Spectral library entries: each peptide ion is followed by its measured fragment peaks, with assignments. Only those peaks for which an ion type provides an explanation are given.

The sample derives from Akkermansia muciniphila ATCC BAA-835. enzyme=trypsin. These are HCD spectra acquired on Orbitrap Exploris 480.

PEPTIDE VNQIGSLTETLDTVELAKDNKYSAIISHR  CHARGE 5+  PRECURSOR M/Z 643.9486
{101.071, 24} [imm Q]
{102.055, 32} [imm E]
{136.076, 16} [imm Y]
{175.119, 19} [y1]
{187.144, 30} [internal LT-CO]
{189.087, 24} [internal DT-CO]
{200.139, 34} [internal AK]
{203.103, 21} [internal TE-CO]
{214.118, 19} [b2]
{215.139, 16} [internal LT]
{217.082, 30} [internal DT]
{231.098, 25} [internal TE]
{243.108, 18} [internal NQ]
{342.176, 36} [b3]
{399.212, 24} [y3]
{455.262, 16} [b4]
{512.292, 46} [b5]
{581.302, 20} [b6-H2O]
{582.306, 21} [y15^3]
{594.824, 16} [y10^2]
{599.319, 17} [b6]
{625.382, 23} [y5]
{649.015, 20} [y17^3]
{687.364, 100} [y18^3]
{696.413, 20} [y6]
{716.389, 25} [y12^2]
{725.063, 43} [y19^3]
{751.908, 38} [y13^2]
{758.743, 60} [y20^3]
{783.444, 53} [y7]
{801.754, 30} [y21^3]
{808.448, 31} [y14^2]
{835.440, 25} [y22^3]
{872.971, 59} [y15^2]
{922.505, 32} [y16^2]
{946.514, 31} [y8]
{973.029, 28} [y17^2]
{1030.545, 55} [y18^2]
Estimated probability: 90%

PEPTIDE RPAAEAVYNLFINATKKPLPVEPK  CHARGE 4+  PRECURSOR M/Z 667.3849
{120.081, 37} [imm F]
{129.102, 19} [y1-H2O]
{136.076, 69} [imm Y]
{147.113, 5} [y1]
{186.087, 7} [internal NA]
{200.140, 6} [internal NL-CO]
{226.156, 6} [y2-H2O]
{228.135, 5} [internal NL]
{233.165, 21} [internal LF-CO]
{244.165, 36} [y2]
{261.160, 12} [internal LF]
{278.113, 17} [internal YN]
{298.661, 12} [b6^2]
{348.196, 7} [b7^2]
{355.197, 7} [y3-H2O]
{375.201, 7} [internal NLF]
{391.200, 4} [internal YNL]
{429.730, 6} [b8^2]
{486.749, 9} [b9^2]
{525.278, 19} [b5]
{543.288, 10} [b10^2]
{568.323, 6} [a6]
{569.328, 18} [y5]
{596.315, 73} [b6]
{661.399, 21} [y12^2]
{695.383, 100} [b7]
{717.936, 38} [y13^2]
{779.467, 19} [y7]
{791.471, 67} [y14^2]
{848.015, 24} [y15^2]
{858.446, 25} [b8]
{896.527, 10} [y16-NH3^2]
{905.035, 36} [y16^2]
{907.555, 8} [y8]
{972.489, 30} [b9]
{978.054, 12} [y17-NH3^2]
{986.565, 21} [y17^2]
{1085.568, 8} [b10]
{1136.714, 6} [y10]
{1321.781, 6} [y12]
Estimated probability: 99%

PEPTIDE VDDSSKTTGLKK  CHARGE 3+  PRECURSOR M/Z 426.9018
{129.102, 86} [y1-H2O]
{130.086, 17} [y1-NH3]
{147.077, 7} [internal SS-CO]
{147.113, 26} [y1]
{157.062, 3} [internal SS-H2O]
{175.071, 9} [internal SS]
{185.056, 3} [internal DS-H2O]
{187.107, 15} [a2]
{198.123, 3} [internal SK-H2O]
{203.065, 4} [internal DS]
{215.102, 15} [b2]
{216.134, 7} [internal SK]
{231.062, 10} [internal DD]
{257.198, 3} [y2-H2O]
{272.088, 3} [internal DSS-H2O]
{275.207, 11} [y2]
{290.099, 3} [internal DSS]
{300.083, 4} [internal DDS-H2O]
{318.093, 3} [internal DDS]
{373.211, 4} [internal TTGL]
{422.768, 3} [y8-H2O^2]
{431.771, 5} [y8^2]
{445.314, 7} [y4]
{466.280, 4} [y9-H2O^2]
{475.287, 26} [y9^2]
{523.795, 11} [y10-H2O^2]
{532.800, 48} [y10^2]
{546.360, 9} [y5]
{581.306, 20} [y11-H2O^2]
{590.315, 100} [y11^2]
{629.394, 5} [y6-H2O]
{647.409, 23} [y6]
{775.507, 8} [y7]
{862.536, 7} [y8]
{949.568, 6} [y9]
Estimated probability: 99%

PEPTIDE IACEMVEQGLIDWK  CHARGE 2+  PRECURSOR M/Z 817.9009
{104.053, 13} [imm M]
{129.102, 100} [y1-H2O]
{147.113, 17} [y1]
{157.134, 36} [a2]
{159.091, 14} [imm W]
{185.128, 45} [b2]
{288.137, 19} [b3]
{304.096, 22} [internal ACE]
{333.192, 46} [y2]
{357.176, 14} [internal VEQ]
{364.099, 20} [internal CEM]
{417.180, 23} [b4]
{435.134, 18} [internal ACEM]
{448.219, 42} [y3]
{548.219, 15} [b5]
{561.304, 20} [y4]
{731.409, 34} [y6]
{842.440, 19} [y7-NH3]
{859.467, 18} [y7]
{970.496, 14} [y8-H2O]
{988.509, 62} [y8]
{1087.578, 48} [y9]
{1218.621, 22} [y10]
{1450.672, 16} [y12]
{1451.671, 18} [y12 M+1]
Estimated probability: 99%